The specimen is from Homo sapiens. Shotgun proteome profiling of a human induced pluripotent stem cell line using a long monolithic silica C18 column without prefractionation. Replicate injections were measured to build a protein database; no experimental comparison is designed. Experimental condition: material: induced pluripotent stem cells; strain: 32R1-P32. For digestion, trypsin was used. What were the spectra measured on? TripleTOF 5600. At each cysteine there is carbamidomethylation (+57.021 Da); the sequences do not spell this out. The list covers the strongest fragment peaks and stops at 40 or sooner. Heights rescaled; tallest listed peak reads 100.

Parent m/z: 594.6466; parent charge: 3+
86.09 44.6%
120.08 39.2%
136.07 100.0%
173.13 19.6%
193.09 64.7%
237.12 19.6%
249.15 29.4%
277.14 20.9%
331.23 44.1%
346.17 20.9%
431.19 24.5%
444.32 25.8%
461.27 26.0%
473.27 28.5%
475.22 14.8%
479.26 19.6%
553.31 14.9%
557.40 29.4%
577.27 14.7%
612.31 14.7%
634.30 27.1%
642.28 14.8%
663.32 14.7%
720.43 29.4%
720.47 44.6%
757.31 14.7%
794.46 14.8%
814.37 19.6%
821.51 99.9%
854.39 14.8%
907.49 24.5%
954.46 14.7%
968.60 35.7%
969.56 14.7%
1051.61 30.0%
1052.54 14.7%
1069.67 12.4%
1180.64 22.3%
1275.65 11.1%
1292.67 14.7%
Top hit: GYYSLETFTYLLALK (confidence 0.90)
Mods: none
Elemental formula: C87H128N16O24
Protein match: Serine/threonine-protein phosphatase 6 catalytic subunit (PPP6C, O00743)
Peak identities:
86.09 44.6% unknown
120.08 39.2% imm(F)
136.07 100.0% unknown
173.13 19.6% unknown
193.09 64.7% a2
237.12 19.6% unknown
249.15 29.4% unknown
277.14 20.9% unknown
331.23 44.1% y3
346.17 20.9% unknown
431.19 24.5% unknown
444.32 25.8% y4
461.27 26.0% unknown
473.27 28.5% unknown
475.22 14.8% unknown
479.26 19.6% unknown
553.31 14.9% unknown
557.40 29.4% y5
577.27 14.7% unknown
612.31 14.7% unknown
634.30 27.1% unknown
642.28 14.8% unknown
663.32 14.7% unknown
720.43 29.4% unknown
720.47 44.6% y6
757.31 14.7% unknown
794.46 14.8% unknown
814.37 19.6% b7
821.51 99.9% y7
854.39 14.8% unknown
907.49 24.5% unknown
954.46 14.7% unknown
968.60 35.7% y8
969.56 14.7% unknown
1051.61 30.0% y9-H2O
1052.54 14.7% unknown
1069.67 12.4% unknown
1180.64 22.3% y10-H2O
1275.65 11.1% unknown
1292.67 14.7% unknown